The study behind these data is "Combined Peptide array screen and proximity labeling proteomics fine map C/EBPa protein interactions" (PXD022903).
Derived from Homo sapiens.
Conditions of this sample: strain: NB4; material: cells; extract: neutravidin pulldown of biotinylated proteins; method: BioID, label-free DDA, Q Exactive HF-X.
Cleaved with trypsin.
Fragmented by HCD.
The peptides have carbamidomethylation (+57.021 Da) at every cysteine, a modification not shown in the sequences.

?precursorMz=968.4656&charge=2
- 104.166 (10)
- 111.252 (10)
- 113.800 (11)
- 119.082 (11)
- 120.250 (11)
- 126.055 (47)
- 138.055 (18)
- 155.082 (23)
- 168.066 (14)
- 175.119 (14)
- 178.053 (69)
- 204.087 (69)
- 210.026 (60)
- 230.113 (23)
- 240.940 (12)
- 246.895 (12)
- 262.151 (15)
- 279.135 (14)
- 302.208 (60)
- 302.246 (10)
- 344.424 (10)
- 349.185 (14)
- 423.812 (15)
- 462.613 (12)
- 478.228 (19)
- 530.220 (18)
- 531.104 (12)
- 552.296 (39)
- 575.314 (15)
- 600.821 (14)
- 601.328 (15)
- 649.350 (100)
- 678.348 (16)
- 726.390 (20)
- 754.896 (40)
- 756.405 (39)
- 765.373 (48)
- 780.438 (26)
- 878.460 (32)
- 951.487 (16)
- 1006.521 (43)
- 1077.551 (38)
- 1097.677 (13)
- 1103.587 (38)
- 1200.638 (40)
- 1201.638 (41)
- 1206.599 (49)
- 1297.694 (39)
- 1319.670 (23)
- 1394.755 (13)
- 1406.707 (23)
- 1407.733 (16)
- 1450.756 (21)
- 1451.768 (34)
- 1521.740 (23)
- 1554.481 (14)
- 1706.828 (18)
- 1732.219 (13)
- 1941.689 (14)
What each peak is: 175.119 (y1 +R), 262.151 (y2 +S), 349.185 (y3 +S), 478.228 (y4 +E), 678.348 (y6 +SL), 765.373 (y7 +S), 878.460 (y8 +L), 1006.521 (y9 +Q), 1077.551 (y10 +A), 1206.599 (y11 +E), 1319.670 (y12 +L), 1406.707 (y13 +S), 1521.740 (y14 +D), 1706.828 (y16 +GQ), 230.113 (b2 +TQ), 530.220 (b5 +GQD)
Suggested sequence: TQGQDSLEAQLSSLESSR (high, 99%)
Monoisotopic mass: 1934.9181 Da
Error: -0.8 ppm
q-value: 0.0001
Organism: Homo sapiens
Observed mass: 1934.917 Da
Residues the ladder does not order: T1-Q2, G3-Q4, S13-L14